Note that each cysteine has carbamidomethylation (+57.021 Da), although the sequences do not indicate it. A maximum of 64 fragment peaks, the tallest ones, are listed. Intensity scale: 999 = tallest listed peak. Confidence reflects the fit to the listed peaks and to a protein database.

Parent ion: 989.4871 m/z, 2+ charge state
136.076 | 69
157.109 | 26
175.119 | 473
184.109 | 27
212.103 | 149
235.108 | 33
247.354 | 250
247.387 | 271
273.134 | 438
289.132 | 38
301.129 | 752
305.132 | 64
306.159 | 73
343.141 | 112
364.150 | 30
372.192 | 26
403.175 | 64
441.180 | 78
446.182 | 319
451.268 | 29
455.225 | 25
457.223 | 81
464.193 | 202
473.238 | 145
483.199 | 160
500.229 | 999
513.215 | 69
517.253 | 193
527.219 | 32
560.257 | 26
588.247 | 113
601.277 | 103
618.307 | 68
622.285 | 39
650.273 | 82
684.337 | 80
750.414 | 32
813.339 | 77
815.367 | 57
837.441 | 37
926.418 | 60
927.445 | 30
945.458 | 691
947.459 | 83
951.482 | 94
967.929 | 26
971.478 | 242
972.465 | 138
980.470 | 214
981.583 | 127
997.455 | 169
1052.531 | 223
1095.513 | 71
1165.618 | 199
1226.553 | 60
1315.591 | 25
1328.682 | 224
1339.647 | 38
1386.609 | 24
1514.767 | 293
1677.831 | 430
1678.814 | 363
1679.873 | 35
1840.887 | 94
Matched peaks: 175.119 [y(1)], 451.268 [y(3)], 750.414 [y(6)], 837.441 [y(7)], 951.482 [y(8)], 1052.531 [y(9)], 1165.618 [y(10)], 1328.682 [y(11)], 1514.767 [y(12)], 1677.831 [y(13)], 1840.887 [y(14)], 301.129 [b(2)], 464.193 [b(3)], 650.273 [b(4)], 813.339 [b(5)], 926.418 [b(6)], 157.109 [y(1)-H2O], 446.182 [b(3)-H2O], 273.134 [a(2)], 980.470 [precursor-H2O^2+], 513.215 [int YYW], 136.076 [Imm-Y]
Sequence: HYYWYLTNSGIEYLR (fairly high, 90%)
PTMs: none
Chemical formula: C95H128N22O25
Error: +8.9 ppm
Share of listed intensity explained: 45%
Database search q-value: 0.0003
Taxon: Psylliodes chrysocephalus

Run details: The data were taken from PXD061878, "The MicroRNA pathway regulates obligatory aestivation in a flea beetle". Taxon: Psylliodes chrysocephalus. The sample: material: whole body, adult females (pool of 4). Proteins were proteolysed with trypsin. Instrument = Q Exactive; fragmentation = HCD.